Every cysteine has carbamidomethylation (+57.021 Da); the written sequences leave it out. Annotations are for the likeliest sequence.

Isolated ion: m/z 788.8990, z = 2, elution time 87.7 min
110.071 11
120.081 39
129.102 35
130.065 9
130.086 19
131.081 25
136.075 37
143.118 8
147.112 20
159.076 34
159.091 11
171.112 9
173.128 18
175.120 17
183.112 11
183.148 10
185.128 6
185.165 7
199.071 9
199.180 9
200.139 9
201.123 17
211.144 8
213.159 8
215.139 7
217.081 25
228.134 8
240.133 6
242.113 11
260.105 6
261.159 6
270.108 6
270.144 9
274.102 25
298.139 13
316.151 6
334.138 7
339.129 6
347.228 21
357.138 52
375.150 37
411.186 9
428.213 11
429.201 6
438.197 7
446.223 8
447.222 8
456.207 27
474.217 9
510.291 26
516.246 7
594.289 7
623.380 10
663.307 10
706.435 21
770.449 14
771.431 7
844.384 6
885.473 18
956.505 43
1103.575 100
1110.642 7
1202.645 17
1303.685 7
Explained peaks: 147.11 [y1]; 347.23 [y3]; 510.29 [y4]; 623.38 [y5]; 770.45 [y6]; 885.47 [y7]; 956.51 [y8]; 1103.58 [y9]; 1202.65 [y10]; 1303.69 [y11]; 159.08 [b2]; 274.10 [b3]; 375.15 [b4]; 474.22 [b5]; 129.10 [y1-H2O]; 130.09 [y1-NH3]; 357.14 [b4-H2O]; 456.21 [b5-H2O]; 131.08 [a2]; 446.22 [a5]; 173.13 [internal TV-CO]; 183.11 [internal TV-H2O]; 199.07 [internal DT-H2O]; 201.12 [internal TV]; 217.08 [internal DT]; 261.16 [internal FL]; 298.14 [internal DTV-H2O]; 316.15 [internal DTV]; 334.14 [internal FAD]; 447.22 [internal ADFL]; 120.08 [F immonium]; 136.08 [Y immonium]
Candidates, best first:
#1 SADTVFADFLYSIK (0.99)
Molecular formula: C74H109N15O23
Precursor error: +0.9 ppm
Backbone bonds with an ion: 11 of 13
Protein match: Protein VAC14 homolog (100122350, A0A7M7G7B4)
Protein positions: 235-248
Taxon: Nasonia vitripennis
Neutral mass: 1575.783 Da
Residues whose order the peaks leave open: S1-A2, S12-I13

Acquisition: The analysed material came from Nasonia vitripennis. enzyme=trypsin. Mass spectrometer: Q Exactive HF.